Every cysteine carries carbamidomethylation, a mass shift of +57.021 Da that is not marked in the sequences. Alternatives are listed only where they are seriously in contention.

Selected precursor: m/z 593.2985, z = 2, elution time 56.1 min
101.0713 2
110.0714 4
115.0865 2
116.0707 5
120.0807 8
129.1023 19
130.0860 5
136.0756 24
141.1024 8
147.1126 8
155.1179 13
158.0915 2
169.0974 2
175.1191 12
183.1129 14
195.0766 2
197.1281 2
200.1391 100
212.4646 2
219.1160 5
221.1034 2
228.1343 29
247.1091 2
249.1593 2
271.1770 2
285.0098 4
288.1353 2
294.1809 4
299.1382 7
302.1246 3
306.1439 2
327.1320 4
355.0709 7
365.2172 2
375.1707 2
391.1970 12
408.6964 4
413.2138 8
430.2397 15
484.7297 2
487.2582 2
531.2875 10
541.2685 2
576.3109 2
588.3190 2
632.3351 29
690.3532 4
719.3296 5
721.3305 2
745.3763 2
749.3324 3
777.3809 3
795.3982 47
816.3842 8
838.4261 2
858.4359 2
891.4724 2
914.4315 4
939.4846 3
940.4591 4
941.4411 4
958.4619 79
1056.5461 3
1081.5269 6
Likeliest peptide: NIYYTTPASR [99%]
Precursor mass error: -0.1 ppm; Share of listed intensity explained: 68%; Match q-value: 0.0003; Source protein: Low-density lipoprotein receptor-related protein 2 (Lrp2, A2ARV4); Neutral mass: 1184.582 Da; Order taken from the database: N1-I2, P7-S9
Ion assignments: 200.1391 -> a(2)+ | 958.4619 -> y(8)+ | 795.3982 -> y(7)+ | 228.1343 -> b(2)+ | 632.3351 -> y(6)+ | 136.0756 -> imm. Y | 430.2397 -> y(4)+ | 175.1191 -> y(1)+ | 391.1970 -> b(3)+ | 531.2875 -> y(5)+ | 141.1024 -> internal PA-CO | 413.2138 -> y(4)-NH3+ | 299.1382 -> internal YY-CO | 941.4411 -> y(8)-NH3+ | 327.1320 -> internal YY | 940.4591 -> y(8)-H2O+ | 777.3809 -> y(7)-H2O+ | 158.0915 -> y(1)-NH3+ | 541.2685 -> internal IYYT | 169.0974 -> internal PA

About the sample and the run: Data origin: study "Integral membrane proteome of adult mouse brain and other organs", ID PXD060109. Sample: Mus musculus. Sample details: genotype: wild type; material: kidney; extract: integral membrane fraction (carbonate-extracted); time: adult. Digested with trypsin.